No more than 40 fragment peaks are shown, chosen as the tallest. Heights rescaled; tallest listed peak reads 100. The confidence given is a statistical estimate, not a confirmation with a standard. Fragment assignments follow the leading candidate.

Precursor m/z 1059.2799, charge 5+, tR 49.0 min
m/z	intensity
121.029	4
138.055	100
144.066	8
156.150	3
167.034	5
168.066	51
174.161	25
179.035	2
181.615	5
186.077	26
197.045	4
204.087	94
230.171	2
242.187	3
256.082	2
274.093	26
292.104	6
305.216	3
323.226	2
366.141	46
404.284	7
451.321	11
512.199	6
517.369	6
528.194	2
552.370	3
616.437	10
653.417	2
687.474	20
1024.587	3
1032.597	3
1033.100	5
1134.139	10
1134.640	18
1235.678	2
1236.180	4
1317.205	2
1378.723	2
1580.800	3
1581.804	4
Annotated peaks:
451.321: y1
552.370: y2
653.417: y3
404.284: b1
517.369: b2
616.437: b3
687.474: b4
138.055: HexNAc fragment
144.066: HexNAc fragment
168.066: HexNAc-2H2O
186.077: HexNAc-H2O
204.087: HexNAc
274.093: NeuAc-H2O
292.104: NeuAc
366.141: HexHexNAc
512.199: HexHexNAcFuc
528.194: Hex2HexNAc
1032.597: Y0++
1134.139: Y1++
1235.678: Y2++
305.216: cleaved tag
1033.100: Y0++ M+1
1134.640: Y1++ M+1
1236.180: Y2++ M+1
Peptide: [TMTpro]-VLVAPPSEEANTTK[TMTpro] carrying about 3227 Da of N-glycan of unsettled composition, taking the precursor as the M+1 isotope peak
Confidence: very likely, 90%
Observed mass: 5291.363 Da

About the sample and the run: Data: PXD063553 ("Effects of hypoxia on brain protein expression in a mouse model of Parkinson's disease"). Taxon: Mus musculus. The study tests whether chronic continuous hypoxia (11% oxygen) prevents neurodegeneration in a mouse Parkinson's disease model made by intrastriatal injection of alpha-synuclein preformed fibrils, with alpha-synuclein monomer as the control. Substantia nigra proteomes and phosphoproteomes from four groups (monomer or fibril injection, each under normoxia or hypoxia) were quantified by TMTpro multiplexing. Sample details: strain: C57BL/6J; material: substantia nigra; extract: phosphopeptide enrichment (Fe-NTA); method: TMTpro multiplex, Orbitrap LC-MS/MS; mixed conditions: alpha-synuclein monomer or preformed fibril injection, normoxia (21% oxygen) or hypoxia (11% oxygen). Proteins were subjected to digestion with trypsin. The data were collected using HCD fragmentation.